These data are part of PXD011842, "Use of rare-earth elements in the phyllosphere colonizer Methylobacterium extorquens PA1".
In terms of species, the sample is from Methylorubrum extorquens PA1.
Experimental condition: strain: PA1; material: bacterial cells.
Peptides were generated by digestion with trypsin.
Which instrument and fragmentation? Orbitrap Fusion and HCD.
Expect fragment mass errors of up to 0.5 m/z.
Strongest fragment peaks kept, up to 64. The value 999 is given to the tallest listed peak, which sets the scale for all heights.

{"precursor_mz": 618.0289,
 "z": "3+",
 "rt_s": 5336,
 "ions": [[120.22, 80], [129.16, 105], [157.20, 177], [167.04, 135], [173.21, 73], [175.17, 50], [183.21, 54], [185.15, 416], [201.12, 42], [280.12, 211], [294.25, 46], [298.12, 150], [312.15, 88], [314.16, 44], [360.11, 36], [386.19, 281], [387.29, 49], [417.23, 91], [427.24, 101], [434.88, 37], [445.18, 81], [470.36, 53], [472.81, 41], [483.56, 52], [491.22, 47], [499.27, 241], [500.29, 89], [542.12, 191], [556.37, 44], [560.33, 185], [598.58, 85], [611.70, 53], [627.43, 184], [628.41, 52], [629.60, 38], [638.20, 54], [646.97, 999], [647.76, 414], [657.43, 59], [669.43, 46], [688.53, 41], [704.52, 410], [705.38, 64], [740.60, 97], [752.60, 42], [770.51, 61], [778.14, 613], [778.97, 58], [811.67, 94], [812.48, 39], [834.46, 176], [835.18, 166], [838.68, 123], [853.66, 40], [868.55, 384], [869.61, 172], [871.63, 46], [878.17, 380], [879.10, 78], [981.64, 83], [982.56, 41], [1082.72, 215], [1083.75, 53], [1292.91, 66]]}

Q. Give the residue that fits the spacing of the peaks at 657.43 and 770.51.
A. The spacing of 113.08 matches leucine or isoleucine (L/I), whose residue mass is 113.08.

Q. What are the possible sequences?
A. PSIFDPITLGALKLPNR
Confidence in the match: 99%

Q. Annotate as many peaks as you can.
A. 120.22 [imm. F], 157.20 [a2+ or y1-H2O+], 167.04 [b2-H2O+], 175.17 [y1+], 185.15 [b2+], 280.12 [b3-H2O+], 298.12 [b3+], 314.16 [y5++], 386.19 [y3+], 387.29 [y3+ isotope], 417.23 [a4+], 427.24 [b4-H2O+ or b8-H2O++], 434.88 [y8++], 445.18 [b4+], 491.22 [y9++], 499.27 [y4+], 500.29 [y4+ isotope], 542.12 [y10++], 560.33 [b5+], 598.58 [y11++], 627.43 [y5+], 628.41 [y5+ isotope], 646.97 [y12++], 657.43 [b6+], 704.52 [y13++], 740.60 [y6+], 770.51 [b7+], 778.14 [y14++], 811.67 [y7+], 812.48 [y7+ isotope], 834.46 [y15++], 868.55 [y8+], 869.61 [y8+ isotope], 871.63 [b8+], 878.17 [y16++], 981.64 [y9+], 982.56 [y9+ isotope], 1082.72 [y10+], 1083.75 [y10+ isotope], 1292.91 [y12+]

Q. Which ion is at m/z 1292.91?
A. Assignment for m/z 1292.91: y12+, i.e. the last 12 residues (PITLGALKLPNR), charge 1+.

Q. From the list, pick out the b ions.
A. b2, b3, b4, b5, b6, b7 and b8.

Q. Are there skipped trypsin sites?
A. Total missed: 1 (after K13).

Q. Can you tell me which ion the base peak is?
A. m/z 646.97 = y12++; the last 12 residues (PITLGALKLPNR), charge 2+.